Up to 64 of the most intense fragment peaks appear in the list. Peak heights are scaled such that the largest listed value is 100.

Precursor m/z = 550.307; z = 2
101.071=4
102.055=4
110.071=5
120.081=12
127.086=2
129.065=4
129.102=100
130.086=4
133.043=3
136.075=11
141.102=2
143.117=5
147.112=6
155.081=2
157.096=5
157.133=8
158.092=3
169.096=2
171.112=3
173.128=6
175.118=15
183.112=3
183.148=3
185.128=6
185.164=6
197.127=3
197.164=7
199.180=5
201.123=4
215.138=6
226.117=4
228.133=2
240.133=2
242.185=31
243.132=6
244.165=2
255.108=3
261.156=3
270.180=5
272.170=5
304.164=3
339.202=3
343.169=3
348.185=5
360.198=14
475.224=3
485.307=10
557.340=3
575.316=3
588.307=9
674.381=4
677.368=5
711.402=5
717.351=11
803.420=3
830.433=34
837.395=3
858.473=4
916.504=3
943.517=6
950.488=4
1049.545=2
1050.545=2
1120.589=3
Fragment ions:
ion	m/z
imm. E	102.055
a1	129.102
b1	157.096
y1-NH3	158.092
y1	175.118
int(LE-CO)	215.138
a2	242.185
int(LE)	243.132
b2	270.180
y3-NH3	343.169
y3	360.198
y4	475.224
y5	588.307
y6	717.351
y7	830.433
y8	943.517
Top candidate: [Carbamidomethyl]-VILEIDNAR
Chance of being right: 0.90
Theoretical neutral mass: 1098.6033 Da
Matched intensity: 55%
Bonds covered: 7 of 8
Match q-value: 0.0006
Measured neutral mass: 1098.599 Da
Stretches of unproven order: N7-A8

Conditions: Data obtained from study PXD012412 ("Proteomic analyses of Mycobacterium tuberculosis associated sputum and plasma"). The study's record names Mycobacterium tuberculosis and Homo sapiens. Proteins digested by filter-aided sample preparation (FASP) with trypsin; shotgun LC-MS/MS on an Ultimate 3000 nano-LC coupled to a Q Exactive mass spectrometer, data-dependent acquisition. Sample conditions: extract: FASP tryptic digest. The sample was digested using trypsin. Mass spectrometer: Q Exactive. Fragmentation method: HCD.